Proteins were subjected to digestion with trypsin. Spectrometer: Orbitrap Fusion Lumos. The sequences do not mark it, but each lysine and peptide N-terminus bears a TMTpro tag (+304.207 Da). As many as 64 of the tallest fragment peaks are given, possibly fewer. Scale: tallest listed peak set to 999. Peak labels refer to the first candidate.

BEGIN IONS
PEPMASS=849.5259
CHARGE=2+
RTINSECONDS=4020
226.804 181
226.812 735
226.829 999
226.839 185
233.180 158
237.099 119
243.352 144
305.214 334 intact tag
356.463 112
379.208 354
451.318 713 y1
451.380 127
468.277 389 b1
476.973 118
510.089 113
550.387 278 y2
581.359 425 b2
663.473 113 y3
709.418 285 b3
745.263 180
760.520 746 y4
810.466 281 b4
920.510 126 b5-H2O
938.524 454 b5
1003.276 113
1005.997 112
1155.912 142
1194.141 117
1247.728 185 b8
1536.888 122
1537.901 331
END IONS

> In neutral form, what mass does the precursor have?
It is 1697.037 Da, since (m/z − 1.00728) × 2 gives that value.

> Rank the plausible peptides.
YLQTQPLVK [0.99]

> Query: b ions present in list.
b1, b2, b3, b4, b5 and b8.

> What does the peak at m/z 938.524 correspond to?
Identity of m/z 938.524: b5 - the first 5 residues (YLQTQ), charge 1+.

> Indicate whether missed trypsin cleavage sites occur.
Missed sites: 0.